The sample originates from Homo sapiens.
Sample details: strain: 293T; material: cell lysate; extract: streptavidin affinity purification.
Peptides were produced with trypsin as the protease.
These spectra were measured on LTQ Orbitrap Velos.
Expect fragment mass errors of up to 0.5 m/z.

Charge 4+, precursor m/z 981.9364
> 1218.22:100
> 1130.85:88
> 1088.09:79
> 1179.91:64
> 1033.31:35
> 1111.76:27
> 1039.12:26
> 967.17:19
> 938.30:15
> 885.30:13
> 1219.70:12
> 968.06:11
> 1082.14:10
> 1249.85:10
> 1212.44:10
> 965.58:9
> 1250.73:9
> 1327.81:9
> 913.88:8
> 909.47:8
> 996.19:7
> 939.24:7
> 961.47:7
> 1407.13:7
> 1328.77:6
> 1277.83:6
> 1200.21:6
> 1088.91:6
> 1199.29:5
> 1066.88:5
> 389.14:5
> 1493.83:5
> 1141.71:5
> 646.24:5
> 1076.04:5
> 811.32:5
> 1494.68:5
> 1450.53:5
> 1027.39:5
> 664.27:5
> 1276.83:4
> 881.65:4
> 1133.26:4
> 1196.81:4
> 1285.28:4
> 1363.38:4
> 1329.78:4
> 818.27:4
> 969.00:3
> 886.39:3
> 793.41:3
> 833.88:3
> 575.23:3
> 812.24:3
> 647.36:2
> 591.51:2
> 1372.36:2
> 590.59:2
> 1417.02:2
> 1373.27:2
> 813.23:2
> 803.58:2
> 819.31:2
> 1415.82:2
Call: SWDFGAFQSSSATDSSMEEIFQHLM[Oxidation]AYHQEASKR
P(correct): 0.98
Could also be: none
Modified residues: oxidation on M25
Molecular formula: C170H246N46O58S2
Intensity explained: 64%
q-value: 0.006
Protein: Interferon-induced GTP-binding protein Mx1 (MX1, P20591)
Taxon: Homo sapiens
Labelled peaks:
b3 389.14
b5-H2O 575.23
b6-H2O 646.24
b6-H2O isotope 647.36
b6 664.27
b7-H2O 793.41
b7 811.32
b7 isotope 812.24
y24³⁺ or y15²⁺ 938.30
y25³⁺ 967.17
y27³⁺ 1039.12
y28³⁺ 1088.09
y29³⁺ 1111.76
y30³⁺ 1130.85
y31³⁺ 1179.91
y32³⁺ 1218.22
y20²⁺ 1219.70
y22²⁺ 1327.81
y23²⁺ 1363.38
y26²⁺ 1493.83